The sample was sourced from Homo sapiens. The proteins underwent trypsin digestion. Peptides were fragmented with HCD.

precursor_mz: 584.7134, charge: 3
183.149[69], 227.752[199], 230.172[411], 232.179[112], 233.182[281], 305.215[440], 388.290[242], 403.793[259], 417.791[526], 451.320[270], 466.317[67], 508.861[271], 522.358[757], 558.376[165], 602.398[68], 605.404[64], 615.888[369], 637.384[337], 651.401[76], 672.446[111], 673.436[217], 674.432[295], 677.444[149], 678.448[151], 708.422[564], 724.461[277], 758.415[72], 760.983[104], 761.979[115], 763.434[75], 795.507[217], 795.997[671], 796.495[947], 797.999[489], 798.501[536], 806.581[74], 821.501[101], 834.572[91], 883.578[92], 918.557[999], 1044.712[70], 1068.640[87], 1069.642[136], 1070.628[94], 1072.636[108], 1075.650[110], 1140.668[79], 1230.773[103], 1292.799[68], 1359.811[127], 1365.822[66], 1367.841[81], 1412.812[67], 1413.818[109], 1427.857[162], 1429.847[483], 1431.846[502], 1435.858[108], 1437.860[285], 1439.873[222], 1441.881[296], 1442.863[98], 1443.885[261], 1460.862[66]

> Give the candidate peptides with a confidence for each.
[TMTpro]-PK[TMTpro]PIADAK[TMTpro]
Confidence: very high

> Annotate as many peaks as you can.
  305.215 intact tag
  417.791 b2++
  451.320 y1
  466.317 b3++
  522.358 y2
  558.376 b5++
  615.888 b6++
  637.384 y3
  651.401 b7++
  708.422 y4
  806.581 a2
  821.501 y5
  834.572 b2
  918.557 y6
  1044.712 b4
  1230.773 b6

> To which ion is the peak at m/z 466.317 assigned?
The ion at m/z 466.317 is b3++, corresponding to the first 3 residues (PKP), charge 2+.

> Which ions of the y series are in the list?
y1, y2, y3, y4, y5 and y6.

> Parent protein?
Microtubule-associated protein 4 (MAP4, P27816), residues 773 to 780.